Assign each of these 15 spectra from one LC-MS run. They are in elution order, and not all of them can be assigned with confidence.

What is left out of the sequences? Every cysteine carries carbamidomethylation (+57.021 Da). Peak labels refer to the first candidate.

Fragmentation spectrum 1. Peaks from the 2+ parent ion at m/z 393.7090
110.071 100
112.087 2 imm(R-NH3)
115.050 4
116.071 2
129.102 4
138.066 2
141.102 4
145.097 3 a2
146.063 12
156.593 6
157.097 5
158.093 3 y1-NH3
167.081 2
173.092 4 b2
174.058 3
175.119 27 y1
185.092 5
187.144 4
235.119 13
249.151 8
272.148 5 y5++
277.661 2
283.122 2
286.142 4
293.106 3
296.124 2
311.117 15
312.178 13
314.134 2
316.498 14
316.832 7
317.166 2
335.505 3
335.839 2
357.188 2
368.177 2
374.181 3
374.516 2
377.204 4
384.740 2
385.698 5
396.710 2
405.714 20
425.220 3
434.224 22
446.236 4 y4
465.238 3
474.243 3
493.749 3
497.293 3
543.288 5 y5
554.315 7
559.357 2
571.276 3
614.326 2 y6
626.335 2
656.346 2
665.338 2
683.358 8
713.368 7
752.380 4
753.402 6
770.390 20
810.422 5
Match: TAAPPSSR - 0.60

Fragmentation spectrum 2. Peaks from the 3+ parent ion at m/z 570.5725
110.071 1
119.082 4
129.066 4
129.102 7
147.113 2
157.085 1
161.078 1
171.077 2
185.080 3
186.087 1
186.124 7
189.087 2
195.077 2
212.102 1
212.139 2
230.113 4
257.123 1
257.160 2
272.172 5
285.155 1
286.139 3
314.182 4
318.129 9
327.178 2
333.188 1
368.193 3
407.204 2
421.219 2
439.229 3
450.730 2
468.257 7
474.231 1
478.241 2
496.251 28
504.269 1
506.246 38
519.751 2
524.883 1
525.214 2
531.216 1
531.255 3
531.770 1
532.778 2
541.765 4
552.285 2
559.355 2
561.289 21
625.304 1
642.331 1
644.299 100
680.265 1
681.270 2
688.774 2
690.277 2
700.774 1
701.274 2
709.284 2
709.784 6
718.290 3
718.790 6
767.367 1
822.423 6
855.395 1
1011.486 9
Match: no reliable match

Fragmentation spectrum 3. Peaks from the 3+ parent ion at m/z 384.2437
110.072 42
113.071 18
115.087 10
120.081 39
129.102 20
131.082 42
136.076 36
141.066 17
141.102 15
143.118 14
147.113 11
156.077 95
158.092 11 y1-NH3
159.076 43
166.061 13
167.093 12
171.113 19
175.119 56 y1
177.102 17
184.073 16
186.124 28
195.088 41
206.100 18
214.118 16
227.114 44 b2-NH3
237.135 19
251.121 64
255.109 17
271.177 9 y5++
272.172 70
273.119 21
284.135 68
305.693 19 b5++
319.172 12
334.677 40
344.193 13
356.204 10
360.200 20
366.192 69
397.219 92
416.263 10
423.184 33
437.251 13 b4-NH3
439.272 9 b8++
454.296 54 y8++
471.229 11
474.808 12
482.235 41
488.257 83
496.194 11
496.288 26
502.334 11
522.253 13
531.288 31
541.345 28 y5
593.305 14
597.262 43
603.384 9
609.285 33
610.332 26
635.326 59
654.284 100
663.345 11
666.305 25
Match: SRPLRPAVVR - 0.65
Another precursor seems to contribute: LGDYSGR, charge 2, m/z 384.19; its peaks: b2 171.113, y3 319.172, y4 482.235, y5 597.262, y6 654.284

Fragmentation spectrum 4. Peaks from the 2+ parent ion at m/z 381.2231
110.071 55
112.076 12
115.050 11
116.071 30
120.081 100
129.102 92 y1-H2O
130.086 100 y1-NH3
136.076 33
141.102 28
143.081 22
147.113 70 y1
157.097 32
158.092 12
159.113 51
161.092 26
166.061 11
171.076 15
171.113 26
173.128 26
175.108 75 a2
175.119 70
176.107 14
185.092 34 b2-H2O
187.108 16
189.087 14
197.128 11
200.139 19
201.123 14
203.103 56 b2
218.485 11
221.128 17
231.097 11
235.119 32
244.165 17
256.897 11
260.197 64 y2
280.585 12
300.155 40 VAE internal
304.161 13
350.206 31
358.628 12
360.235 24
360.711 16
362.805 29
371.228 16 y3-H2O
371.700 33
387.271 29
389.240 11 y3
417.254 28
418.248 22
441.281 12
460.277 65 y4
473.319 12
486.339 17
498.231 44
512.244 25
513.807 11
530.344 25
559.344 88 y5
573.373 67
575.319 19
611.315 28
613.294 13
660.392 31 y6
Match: TTVAEIK - 0.98
Mass error: -1.9 ppm
Protein: Uncharacterized conserved coiled-coil protein (A0A0F7STG2)

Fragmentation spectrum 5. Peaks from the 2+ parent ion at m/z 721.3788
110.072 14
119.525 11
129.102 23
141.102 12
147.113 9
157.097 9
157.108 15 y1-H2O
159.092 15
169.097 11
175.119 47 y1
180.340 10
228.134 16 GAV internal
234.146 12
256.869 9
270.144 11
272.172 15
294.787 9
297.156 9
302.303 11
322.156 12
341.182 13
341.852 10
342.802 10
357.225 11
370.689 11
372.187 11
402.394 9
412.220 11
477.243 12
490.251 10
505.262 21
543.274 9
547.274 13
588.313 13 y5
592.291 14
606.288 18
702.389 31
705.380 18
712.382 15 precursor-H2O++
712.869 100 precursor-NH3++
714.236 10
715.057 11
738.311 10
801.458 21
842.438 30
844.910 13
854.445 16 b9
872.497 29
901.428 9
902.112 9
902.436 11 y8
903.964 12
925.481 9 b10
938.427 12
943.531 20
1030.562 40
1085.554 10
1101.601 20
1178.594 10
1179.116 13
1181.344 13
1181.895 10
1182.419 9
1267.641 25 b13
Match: RGGAVVGQEANVER - 0.70

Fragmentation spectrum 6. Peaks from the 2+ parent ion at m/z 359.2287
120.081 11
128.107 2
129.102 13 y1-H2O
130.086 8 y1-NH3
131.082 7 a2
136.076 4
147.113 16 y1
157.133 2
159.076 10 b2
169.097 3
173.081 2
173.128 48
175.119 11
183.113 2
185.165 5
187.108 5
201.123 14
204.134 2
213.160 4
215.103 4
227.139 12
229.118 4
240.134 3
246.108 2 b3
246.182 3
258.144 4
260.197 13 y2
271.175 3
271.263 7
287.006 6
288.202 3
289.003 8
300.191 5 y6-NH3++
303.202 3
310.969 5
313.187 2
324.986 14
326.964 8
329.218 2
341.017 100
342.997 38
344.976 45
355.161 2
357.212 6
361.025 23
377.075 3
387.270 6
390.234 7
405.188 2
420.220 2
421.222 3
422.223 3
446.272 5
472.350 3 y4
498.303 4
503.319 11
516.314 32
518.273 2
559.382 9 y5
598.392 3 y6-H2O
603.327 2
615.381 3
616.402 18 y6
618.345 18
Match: TGSIVLK - 0.80

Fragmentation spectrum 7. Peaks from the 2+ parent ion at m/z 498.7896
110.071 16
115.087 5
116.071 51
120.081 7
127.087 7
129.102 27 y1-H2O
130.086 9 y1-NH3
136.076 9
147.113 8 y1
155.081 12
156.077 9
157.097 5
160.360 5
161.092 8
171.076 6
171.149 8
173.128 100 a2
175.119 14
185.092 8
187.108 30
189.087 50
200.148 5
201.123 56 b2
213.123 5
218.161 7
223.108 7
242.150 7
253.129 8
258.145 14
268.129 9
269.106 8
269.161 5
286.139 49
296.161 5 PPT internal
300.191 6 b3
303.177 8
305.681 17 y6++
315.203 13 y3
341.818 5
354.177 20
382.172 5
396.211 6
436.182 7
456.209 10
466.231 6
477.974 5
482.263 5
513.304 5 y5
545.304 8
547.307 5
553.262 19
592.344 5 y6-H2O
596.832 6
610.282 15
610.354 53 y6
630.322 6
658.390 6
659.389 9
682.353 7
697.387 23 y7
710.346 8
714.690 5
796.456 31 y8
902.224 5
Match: TVVSPPTPAK - 0.95
Mass error: -0.5 ppm
Protein: non-specific serine/threonine protein kinase (A0A0F7SYL2)

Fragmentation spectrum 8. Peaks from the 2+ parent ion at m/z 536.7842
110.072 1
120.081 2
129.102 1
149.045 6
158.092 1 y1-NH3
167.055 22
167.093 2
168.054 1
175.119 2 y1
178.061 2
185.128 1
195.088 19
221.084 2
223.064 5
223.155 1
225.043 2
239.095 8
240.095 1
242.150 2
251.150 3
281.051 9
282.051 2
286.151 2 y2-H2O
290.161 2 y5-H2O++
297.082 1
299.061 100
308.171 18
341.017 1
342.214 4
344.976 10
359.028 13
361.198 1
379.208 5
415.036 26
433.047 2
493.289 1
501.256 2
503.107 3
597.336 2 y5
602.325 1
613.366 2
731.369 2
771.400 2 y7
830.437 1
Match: TSLSSPVPER - 0.45

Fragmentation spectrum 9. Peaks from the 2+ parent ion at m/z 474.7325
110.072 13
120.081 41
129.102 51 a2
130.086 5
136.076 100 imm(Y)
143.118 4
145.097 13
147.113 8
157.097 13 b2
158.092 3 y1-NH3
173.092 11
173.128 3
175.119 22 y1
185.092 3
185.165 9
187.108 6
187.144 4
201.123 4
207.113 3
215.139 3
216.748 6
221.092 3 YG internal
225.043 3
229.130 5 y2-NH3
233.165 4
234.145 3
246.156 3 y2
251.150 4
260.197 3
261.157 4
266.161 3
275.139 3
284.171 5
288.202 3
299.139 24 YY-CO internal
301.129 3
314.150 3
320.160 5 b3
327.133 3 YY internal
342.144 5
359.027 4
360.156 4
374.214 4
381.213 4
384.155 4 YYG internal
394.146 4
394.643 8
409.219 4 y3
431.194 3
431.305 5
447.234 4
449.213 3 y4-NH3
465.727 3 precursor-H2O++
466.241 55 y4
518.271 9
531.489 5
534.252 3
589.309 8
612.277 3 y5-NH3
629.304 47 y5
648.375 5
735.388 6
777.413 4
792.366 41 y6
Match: GVYYGYAR - 0.98
Mass error: +0.3 ppm
Protein: riboflavin kinase (A0A0F7SJA8)

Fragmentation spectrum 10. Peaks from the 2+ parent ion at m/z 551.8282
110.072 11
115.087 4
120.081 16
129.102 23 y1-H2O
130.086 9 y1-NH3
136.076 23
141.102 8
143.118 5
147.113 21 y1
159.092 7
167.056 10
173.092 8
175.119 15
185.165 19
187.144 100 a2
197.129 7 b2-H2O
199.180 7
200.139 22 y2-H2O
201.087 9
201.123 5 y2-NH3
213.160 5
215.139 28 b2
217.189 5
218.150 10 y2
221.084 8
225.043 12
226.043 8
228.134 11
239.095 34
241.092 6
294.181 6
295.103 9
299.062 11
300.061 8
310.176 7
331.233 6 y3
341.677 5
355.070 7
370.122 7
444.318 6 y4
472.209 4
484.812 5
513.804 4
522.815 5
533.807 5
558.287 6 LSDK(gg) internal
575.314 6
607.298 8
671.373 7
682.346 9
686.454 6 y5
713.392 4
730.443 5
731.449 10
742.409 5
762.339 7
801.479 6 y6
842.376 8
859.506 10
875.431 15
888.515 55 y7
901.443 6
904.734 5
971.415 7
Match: TLSDK(gg)LLAK - 0.99
Mass error: +2.2 ppm
Protein: Alcohol acetyltransferase (A0A0F7SLS1)

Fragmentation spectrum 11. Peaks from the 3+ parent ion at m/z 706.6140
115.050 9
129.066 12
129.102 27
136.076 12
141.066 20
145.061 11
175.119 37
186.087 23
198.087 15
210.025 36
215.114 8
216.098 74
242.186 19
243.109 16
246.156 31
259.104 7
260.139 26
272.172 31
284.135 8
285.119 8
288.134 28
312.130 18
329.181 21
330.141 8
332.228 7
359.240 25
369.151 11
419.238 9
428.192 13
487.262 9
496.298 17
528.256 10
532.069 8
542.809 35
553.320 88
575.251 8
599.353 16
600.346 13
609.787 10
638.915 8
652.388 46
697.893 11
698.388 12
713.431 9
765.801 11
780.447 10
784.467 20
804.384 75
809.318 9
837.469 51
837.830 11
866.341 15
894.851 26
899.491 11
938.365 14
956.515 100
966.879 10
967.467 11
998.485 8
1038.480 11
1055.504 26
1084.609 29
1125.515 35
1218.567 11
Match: unidentified

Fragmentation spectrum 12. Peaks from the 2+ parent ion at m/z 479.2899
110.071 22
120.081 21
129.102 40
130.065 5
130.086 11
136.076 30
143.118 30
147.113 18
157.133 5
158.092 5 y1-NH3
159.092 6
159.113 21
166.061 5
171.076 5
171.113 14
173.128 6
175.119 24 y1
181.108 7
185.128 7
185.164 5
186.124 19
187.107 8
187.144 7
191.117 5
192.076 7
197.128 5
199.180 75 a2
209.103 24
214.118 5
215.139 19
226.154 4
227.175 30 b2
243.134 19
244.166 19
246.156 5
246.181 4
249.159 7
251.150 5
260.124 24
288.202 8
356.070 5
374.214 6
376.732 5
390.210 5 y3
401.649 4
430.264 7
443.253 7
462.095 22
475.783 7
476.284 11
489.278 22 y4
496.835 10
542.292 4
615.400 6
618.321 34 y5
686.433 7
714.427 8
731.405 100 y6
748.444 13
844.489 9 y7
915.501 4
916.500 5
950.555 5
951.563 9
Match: IIIEVNTR - 0.95
Mass error: -0.2 ppm
Protein: Acetyl-CoA hydrolase (A0A0F7SFX9)

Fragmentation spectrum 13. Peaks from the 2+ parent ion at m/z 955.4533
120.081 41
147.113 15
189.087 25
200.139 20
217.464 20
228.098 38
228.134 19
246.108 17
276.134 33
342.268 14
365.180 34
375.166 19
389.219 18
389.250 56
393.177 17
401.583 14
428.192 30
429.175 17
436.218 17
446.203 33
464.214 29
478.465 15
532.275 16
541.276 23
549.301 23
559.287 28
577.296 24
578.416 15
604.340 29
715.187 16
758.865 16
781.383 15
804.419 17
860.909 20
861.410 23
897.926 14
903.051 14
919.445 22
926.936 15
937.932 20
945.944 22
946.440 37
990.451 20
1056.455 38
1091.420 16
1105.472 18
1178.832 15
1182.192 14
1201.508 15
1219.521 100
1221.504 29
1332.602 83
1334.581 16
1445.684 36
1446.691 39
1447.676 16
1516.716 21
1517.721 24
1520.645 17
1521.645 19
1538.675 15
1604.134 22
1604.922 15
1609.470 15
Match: unidentified

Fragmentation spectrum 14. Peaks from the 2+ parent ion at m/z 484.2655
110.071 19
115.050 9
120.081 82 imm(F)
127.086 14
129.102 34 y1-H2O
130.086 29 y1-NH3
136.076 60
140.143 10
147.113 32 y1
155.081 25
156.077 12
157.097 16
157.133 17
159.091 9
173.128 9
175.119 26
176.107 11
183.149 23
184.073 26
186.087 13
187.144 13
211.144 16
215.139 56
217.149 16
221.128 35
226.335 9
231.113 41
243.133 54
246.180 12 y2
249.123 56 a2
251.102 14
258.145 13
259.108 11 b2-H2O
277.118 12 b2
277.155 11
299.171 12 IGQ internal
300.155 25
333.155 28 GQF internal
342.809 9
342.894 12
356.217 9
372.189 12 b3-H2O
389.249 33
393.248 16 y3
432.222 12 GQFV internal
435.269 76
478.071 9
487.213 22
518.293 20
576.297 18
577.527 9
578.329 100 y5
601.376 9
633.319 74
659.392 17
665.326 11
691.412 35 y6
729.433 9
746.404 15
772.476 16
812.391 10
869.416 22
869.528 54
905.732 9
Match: EFIGQFVK - 0.85
Mass error: -1.1 ppm
Protein: Alpha-amylase (A0A0F7SMD9)

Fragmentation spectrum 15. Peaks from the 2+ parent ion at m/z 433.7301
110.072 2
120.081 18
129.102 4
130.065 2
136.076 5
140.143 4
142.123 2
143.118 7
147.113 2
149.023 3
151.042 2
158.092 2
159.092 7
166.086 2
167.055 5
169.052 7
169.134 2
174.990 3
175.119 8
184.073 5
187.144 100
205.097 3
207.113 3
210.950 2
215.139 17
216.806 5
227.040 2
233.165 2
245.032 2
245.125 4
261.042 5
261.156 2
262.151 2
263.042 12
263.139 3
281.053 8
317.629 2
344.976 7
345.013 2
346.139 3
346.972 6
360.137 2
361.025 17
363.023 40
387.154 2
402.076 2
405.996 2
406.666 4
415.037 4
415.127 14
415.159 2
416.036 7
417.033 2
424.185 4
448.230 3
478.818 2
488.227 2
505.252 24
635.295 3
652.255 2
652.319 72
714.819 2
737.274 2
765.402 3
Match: none found

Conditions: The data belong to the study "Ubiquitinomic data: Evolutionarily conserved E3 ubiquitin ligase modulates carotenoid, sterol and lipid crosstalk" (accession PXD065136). The sample was taken from Phaffia rhodozyma. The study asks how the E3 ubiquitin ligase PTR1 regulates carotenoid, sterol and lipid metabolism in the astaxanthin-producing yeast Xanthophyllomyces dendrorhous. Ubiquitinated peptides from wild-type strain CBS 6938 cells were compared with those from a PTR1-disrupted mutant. The sample: strain: CBS 6938; genotype: wild type; material: cells; time: 12 h culture; extract: K-ε-GG ubiquitin remnant peptide enrichment. Digestion: trypsin. Tandem mass spectra were obtained on Q Exactive HF-X by means of HCD fragmentation.